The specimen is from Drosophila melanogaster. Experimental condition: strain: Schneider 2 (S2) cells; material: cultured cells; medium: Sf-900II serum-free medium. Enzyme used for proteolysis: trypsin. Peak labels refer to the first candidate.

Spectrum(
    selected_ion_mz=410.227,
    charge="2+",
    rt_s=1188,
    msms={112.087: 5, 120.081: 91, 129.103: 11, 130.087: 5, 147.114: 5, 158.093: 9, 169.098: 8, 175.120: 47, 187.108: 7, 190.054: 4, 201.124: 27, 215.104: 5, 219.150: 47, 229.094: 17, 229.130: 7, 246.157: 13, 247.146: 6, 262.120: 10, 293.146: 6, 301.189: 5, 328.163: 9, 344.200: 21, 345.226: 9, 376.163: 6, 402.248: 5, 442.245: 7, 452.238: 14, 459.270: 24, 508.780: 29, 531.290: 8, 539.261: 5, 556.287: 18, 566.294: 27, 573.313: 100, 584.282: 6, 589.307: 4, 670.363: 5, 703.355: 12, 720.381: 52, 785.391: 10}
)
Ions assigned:
175.12  y1 +R
246.16  y2 +A
345.23  y3 +V
459.27  y4 +N
573.31  y5 +N
720.38  y6 +F
247.15  b2 +VF
158.09  y1-NH3
442.25  y4-NH3
703.36  y6-NH3
556.29  b5-H2O
219.15  a2
229.09  NN internal
262.12  FN internal
328.16  NNV internal
376.16  FNN internal
112.09  imm(R-NH3)
120.08  imm(F)
Matches:
1. VFNNVAR, probability 0.99
Modifications: none
Formula: C36H58N12O10
Calculated monoisotopic mass: 818.4399 Da
Intensity explained: 68%
Source protein: Ribonucleoside-diphosphate reductase large subunit (RnrL, P48591)
Residues: 289-295
Species: Drosophila melanogaster
Measured neutral mass: 818.439 Da